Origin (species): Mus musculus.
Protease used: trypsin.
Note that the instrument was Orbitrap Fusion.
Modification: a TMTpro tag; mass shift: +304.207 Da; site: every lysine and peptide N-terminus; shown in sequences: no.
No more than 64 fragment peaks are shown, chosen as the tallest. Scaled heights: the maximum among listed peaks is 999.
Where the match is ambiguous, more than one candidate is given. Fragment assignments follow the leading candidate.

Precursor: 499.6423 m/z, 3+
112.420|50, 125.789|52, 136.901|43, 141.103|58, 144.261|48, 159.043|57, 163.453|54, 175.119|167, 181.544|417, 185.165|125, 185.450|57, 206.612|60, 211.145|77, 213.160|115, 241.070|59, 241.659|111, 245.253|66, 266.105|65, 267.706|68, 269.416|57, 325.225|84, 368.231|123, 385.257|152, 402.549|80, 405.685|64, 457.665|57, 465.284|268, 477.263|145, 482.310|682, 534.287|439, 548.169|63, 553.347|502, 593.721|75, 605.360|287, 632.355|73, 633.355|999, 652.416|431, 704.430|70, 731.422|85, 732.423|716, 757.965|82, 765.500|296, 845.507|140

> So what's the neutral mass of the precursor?
Subtract 1.00728 from the m/z and multiply the result by 3: 1495.905 Da.

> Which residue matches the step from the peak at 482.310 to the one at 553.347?
Gap of 71.037 observed, consistent with residue mass 71.037 for alanine (A).

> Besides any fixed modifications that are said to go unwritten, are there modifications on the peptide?
None to report.

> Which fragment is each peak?
y1 +R 175.119
y3 +PL 385.257
y4 +P 482.310
y4²⁺ 241.659
y5 +A 553.347
y6 +V 652.416
y7 +L 765.500
b2 +GD 477.263
b3 +G 534.287
b4 +V 633.355
b5 +V 732.423
b6 +L 845.507
y3-NH3 368.231
y4-NH3 465.284
a4 605.360
a5 704.430
int. VL-CO 185.165
int. PL 211.145
int. VL 213.160

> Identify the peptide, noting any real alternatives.
GDGVVLVAPPLR
Confidence: 99%

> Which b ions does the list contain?
b2, b3, b4, b5 and b6.

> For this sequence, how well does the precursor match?
m/z (calc) = 499.6422; error = +0.2 ppm.

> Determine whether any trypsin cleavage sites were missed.
No missed sites.

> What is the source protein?
U6 snRNA-associated Sm-like protein LSm3 (Lsm3, P62311), residues 89 to 100.